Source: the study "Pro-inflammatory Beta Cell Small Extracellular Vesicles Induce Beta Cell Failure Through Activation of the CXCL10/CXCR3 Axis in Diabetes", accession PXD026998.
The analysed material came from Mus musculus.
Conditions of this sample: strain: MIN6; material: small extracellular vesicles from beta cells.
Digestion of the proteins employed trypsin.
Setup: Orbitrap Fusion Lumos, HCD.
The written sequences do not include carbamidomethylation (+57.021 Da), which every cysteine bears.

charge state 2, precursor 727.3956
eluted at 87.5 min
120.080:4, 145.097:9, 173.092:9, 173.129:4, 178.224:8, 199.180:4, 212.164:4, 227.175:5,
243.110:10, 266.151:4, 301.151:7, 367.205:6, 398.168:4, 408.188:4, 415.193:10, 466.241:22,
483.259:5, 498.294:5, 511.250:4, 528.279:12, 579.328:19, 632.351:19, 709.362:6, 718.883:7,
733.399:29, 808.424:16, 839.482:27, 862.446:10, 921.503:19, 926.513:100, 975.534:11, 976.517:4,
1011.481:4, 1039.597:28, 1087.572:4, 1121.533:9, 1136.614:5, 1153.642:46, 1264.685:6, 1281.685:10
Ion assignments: 466.241 (y4), 579.328 (y5), 839.482 (y7), 926.513 (y8), 1039.597 (y9), 1153.642 (y10), 173.092 (b2), 301.151 (b3), 415.193 (b4), 528.279 (b5), 709.362 (y6-NH3), 1136.614 (y10-NH3), 1264.685 (y11-NH3), 632.351 (y11-H2O^2), 398.168 (b4-NH3), 511.250 (b5-NH3), 145.097 (a2), 718.883 (prec-NH3^2), 243.110 (int QN), 120.080 (Imm-F)
Candidate sequences:
* TAQNLSIFLGSFR	99%
Modified residues: none; Elemental formula: C66H104N18O19; Monoisotopic mass: 1452.7725 Da; Share of listed intensity explained: 68%; Backbone bonds with an ion: 7 of 12; Taxon: Mus musculus; Measured neutral mass: 1452.777 Da; Residues the ladder does not order: T1-A2, I7-F8, G10-R13